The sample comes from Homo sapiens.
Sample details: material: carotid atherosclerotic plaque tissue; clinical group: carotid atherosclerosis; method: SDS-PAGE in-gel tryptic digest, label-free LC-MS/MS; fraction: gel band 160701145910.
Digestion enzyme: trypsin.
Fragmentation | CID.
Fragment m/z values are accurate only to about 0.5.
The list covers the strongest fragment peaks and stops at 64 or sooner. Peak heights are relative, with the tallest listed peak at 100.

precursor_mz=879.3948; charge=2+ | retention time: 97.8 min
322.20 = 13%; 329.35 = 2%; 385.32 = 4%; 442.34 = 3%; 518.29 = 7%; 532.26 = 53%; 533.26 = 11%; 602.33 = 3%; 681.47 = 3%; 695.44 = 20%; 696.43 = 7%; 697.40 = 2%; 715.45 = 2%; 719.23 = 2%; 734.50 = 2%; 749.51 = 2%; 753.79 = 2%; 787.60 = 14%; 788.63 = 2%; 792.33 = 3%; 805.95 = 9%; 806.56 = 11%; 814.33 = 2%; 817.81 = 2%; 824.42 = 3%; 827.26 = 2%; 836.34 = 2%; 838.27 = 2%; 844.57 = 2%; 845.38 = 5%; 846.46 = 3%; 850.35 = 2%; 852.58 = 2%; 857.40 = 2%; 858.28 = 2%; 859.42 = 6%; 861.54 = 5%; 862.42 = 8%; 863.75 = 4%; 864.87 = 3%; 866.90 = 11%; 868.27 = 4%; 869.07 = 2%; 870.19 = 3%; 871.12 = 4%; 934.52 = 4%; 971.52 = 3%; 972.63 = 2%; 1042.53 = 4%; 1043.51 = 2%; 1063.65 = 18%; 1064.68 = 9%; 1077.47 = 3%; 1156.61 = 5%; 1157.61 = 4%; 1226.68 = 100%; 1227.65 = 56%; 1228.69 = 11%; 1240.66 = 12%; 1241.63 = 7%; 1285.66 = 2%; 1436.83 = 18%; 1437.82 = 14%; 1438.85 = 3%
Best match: AIC(+57.02)QEGKFEYPIC(+57.02)E(+14.02)
ID confidence: good
Formula: C77H116N18O25S2; Calculated mass: 1756.7800 Da; Intensity explained: 67%; Cleavages seen: 7 of 13; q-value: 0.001; Protein: Complement factor H-related protein 5 (CFHR5, Q9BXR6); Location: 556-569; Species: Homo sapiens; Precursor neutral mass: 1756.775 Da; Stretches of unproven order: A1-Q4, G6-K7, P11-I12, C13-E14
Matched peaks:
  322.20 y2
  532.26 y4
  695.44 y5
  824.42 y6
  971.52 y7
  1156.61 y9
  1285.66 y10
  602.33 b5
  934.52 b8
  1063.65 b9
  1226.68 b10
  1436.83 b12
  787.60 y12++ or b7
  533.26 y4 M+1
  696.43 y5 M+1
  972.63 y7 M+1
  1064.68 b9 M+1
  1157.61 y9 M+1
  1227.65 b10 M+1
  1437.82 b12 M+1